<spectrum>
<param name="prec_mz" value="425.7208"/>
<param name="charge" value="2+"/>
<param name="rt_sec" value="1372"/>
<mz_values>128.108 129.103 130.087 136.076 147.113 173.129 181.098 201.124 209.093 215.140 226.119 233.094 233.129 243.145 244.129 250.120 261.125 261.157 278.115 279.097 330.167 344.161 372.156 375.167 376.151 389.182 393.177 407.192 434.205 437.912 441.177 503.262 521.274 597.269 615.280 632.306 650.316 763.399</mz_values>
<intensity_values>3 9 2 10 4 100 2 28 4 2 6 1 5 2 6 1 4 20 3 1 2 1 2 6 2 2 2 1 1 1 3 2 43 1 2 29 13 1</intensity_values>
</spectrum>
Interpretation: SLEPYNK
Certainty: 0.99
Mods: none
Chemical formula: C38H59N9O13
Mass error: +4.5 ppm
Measured neutral mass: 849.427 Da
Residues the ladder does not order: P4-Y5
Matched peaks: 129.10 (y1-H2O), 130.09 (y1-NH3), 136.08 (imm Y), 147.11 (y1), 173.13 (a2), 201.12 (b2), 233.13 (int(PY-CO)), 243.15 (y2-H2O), 244.13 (y2-NH3), 250.12 (int(YN-CO)), 261.13 (int(PY)), 261.16 (y2), 278.12 (int(YN)), 330.17 (b3), 375.17 (int(PYN)), 407.19 (y3-NH3), 503.26 (y4-H2O), 521.27 (y4), 632.31 (y5-H2O), 650.32 (y5), 763.40 (y6)

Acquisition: In terms of species, the sample is from Homo sapiens. Proteolysis: trypsin. Spectra were acquired by HCD fragmentation.